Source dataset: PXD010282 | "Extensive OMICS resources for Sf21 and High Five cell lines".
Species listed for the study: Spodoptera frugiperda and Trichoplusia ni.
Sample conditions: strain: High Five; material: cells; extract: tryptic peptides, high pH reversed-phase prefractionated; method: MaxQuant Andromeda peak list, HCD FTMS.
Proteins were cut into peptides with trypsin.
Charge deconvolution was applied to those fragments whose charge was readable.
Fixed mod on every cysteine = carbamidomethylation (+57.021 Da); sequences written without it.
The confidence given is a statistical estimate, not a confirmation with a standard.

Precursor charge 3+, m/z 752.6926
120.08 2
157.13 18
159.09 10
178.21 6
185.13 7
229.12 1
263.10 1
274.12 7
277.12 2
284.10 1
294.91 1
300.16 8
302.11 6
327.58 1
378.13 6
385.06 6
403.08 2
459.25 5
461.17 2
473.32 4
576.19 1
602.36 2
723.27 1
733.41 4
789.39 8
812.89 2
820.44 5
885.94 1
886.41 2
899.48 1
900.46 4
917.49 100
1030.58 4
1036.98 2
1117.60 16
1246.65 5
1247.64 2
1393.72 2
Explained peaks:
120.08  imm. F
157.13  a2
159.09  imm. W
185.13  b2
229.12  internal LD
263.10  internal FD
274.12  internal DW-CO
277.12  internal FE
300.16  b3
302.11  internal DW
378.13  internal FDD
459.25  y8++
473.32  y4
602.36  y5
733.41  y6
820.44  y7
885.94  y15++
899.48  y8-H2O
900.46  y8-NH3
917.49  y8
1030.58  y9
1117.60  y10
1246.65  y11
1393.72  y12
Interpretation: ALDWFDDFESIPSMEGLRK
Certainty: 99%
Alternatives: none in contention
Mods: none; Formula: C102H150N24O32S; Mass error: -0.4 ppm; Organism: Trichoplusia ni; Neutral mass: 2255.056 Da; Order not fixed by the main ion series: A1-L2, F5-D7, G16-K19